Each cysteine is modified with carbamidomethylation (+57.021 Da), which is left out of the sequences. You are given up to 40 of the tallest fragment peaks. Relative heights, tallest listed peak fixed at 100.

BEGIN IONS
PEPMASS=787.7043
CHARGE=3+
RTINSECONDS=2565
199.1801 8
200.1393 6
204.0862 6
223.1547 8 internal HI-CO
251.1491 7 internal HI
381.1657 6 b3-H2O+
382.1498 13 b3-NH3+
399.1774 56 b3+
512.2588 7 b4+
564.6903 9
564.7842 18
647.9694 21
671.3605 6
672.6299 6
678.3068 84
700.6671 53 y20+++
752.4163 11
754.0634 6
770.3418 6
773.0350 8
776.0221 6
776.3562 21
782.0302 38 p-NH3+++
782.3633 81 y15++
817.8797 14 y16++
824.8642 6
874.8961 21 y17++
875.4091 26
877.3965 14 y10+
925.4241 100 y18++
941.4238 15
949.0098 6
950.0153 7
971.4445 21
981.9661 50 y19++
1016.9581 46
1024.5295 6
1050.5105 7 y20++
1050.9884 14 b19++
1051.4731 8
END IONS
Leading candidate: FNHITNASQWERPSGNSSSGGK [90%]
Modifications: none
Molecular formula: C99H149N33O35
Monoisotopic mass: 2360.0894 Da
Explained intensity: 58%
Protein match: Peptidyl-prolyl cis-trans isomerase NIMA-interacting 1 (PIN1, Q13526)
Residues: 25-46
Species: Homo sapiens
Precursor neutral mass: 2360.091 Da
Order taken from the database: F1-N2, S8-R12, P13-S19, G20-K22

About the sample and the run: This sample is of Homo sapiens origin. Sample conditions: strain: NB4; material: cells; medium: RPMI-1640; method: label-free nanoLC-MS/MS, Q Exactive, Top10 HCD. MS2 fragmentation method: HCD.